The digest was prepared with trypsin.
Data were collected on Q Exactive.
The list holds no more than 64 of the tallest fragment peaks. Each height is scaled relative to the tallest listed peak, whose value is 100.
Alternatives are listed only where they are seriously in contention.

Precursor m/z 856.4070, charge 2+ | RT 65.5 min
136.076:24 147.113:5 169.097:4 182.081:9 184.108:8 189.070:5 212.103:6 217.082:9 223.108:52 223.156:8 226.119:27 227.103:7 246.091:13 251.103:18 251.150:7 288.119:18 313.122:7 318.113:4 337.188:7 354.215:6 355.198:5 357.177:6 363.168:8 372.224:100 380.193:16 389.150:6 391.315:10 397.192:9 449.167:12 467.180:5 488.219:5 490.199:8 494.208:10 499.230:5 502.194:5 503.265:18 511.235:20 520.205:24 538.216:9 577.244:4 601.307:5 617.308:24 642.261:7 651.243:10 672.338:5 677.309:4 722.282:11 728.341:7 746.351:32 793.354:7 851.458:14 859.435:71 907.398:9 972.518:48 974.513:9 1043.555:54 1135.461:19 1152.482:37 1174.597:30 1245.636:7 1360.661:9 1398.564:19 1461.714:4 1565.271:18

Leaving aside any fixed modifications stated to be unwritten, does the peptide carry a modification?
Nope.

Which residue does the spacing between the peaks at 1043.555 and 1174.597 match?
The gap amounts to 131.042; the matching residue is methionine (M) at residue mass 131.040.

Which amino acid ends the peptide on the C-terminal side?
Lysine (K).

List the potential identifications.
SYTDAMAILENMPQK, probability 99%

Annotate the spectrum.
147.113 (y1), 372.224 (y3), 503.265 (y4), 617.308 (y5), 746.351 (y6), 859.435 (y7), 972.518 (y8), 1043.555 (y9), 1174.597 (y10), 1245.636 (y11), 1360.661 (y12), 1461.714 (y13), 251.103 (b2), 467.180 (b4), 538.216 (b5), 354.215 (y3-H2O), 355.198 (y3-NH3), 728.341 (y6-H2O), 449.167 (b4-H2O), 520.205 (b5-H2O), 651.243 (b6-H2O), 722.282 (b7-H2O), 223.108 (a2), 217.082 (internal TD), 226.119 (internal PQ), 246.091 (internal NM), 288.119 (internal TDA), 318.113 (internal DAM), 357.177 (internal LEN), 389.150 (internal DAMA), 488.219 (internal LENM), 136.076 (immonium Y)
Likely co-fragmented peptide: NPPAMPSPDMGGMGGMY (2+), giving 182.081 (y1), 212.103 (b2), 313.122 (y2), 380.193 (b4), 511.235 (b5), 907.398 (b9), 1152.482 (b12)